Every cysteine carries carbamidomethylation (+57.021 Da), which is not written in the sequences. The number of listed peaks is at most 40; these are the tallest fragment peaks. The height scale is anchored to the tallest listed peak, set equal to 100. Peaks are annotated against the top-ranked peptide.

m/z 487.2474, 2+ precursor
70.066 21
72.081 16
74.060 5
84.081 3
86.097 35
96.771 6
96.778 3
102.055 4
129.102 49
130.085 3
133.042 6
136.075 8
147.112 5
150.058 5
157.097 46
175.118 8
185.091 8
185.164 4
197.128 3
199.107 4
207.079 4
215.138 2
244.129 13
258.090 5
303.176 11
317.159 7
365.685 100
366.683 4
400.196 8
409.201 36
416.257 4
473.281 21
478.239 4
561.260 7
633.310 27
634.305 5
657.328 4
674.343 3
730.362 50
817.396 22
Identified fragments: 175.118 y1+, 303.176 y3+, 416.257 y4+, 473.281 y5+, 633.310 y6+, 317.159 y6++, 730.362 y7+, 365.685 y7++, 817.396 y8+, 409.201 y8++, 157.097 b2+, 244.129 b3+, 400.196 y8-H2O++, 129.102 a2+, 478.239 p-H2O++, 185.091 int SP, 258.090 int PC, 70.066 immonium P, 72.081 immonium V, 86.097 immonium L/I, 133.042 immonium C(cam)
Assignment: GVSPCGLGAR, 99%
Modified residues: only the fixed ones
Chemical formula: C39H68N14O13S
Calculated monoisotopic mass: 972.4811 Da
Precursor mass error: -0.9 ppm
Intensity explained: 86%
Bond coverage: 7 of 9
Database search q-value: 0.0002
Precursor neutral mass: 972.480 Da
Order not fixed by the main ion series: G1-V2, G8-A9

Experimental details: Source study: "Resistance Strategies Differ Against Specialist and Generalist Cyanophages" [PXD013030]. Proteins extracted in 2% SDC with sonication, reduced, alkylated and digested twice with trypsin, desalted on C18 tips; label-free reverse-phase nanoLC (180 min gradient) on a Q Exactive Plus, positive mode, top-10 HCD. Sample conditions: organism: Synechococcus; treatment: cyanophage infection. The proteins were cleaved with trypsin. Method used for fragmentation: HCD.